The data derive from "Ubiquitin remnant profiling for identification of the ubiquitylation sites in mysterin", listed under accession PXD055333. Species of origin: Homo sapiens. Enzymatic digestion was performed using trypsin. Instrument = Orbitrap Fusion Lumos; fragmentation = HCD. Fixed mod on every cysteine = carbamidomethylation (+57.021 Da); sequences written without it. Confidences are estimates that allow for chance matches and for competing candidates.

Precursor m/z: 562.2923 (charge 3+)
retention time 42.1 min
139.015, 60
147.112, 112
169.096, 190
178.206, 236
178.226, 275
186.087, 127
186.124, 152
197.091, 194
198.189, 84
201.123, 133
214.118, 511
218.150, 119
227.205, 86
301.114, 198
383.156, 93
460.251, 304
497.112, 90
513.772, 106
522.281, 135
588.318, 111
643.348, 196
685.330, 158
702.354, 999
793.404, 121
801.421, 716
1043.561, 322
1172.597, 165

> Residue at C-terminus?
Lysine, written K.

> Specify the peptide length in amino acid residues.
It has 14 residues.

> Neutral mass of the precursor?
1683.855 Da. Working: subtract the proton mass 1.00728 from the m/z, then multiply by 3.

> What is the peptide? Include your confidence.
{"VNADIEK[GG]VNQNQAK": 0.99}

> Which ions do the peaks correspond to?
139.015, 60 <?>
147.112, 112 <y1>
169.096, 190 <?>
178.206, 236 <?>
178.226, 275 <?>
186.087, 127 <internal NA>
186.124, 152 <a2>
197.091, 194 <b2-NH3>
198.189, 84 <?>
201.123, 133 <y2-NH3>
214.118, 511 <b2>
218.150, 119 <y2>
227.205, 86 <?>
301.114, 198 <internal NAD>
383.156, 93 <b4-NH3>
460.251, 304 <y4>
497.112, 90 <?>
513.772, 106 <y8-NH3^2>
522.281, 135 <y8^2>
588.318, 111 <y5>
643.348, 196 <y10^2>
685.330, 158 <y6-NH3>
702.354, 999 <y6>
793.404, 121 <y13^2>
801.421, 716 <y7>
1043.561, 322 <y8>
1172.597, 165 <y9>

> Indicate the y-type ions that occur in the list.
y1, y2, y4, y5, y6, y7, y8, y9, y10 and y13.

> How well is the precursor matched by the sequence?
The m/z should be 562.2919 in theory, so the error is +0.6 ppm.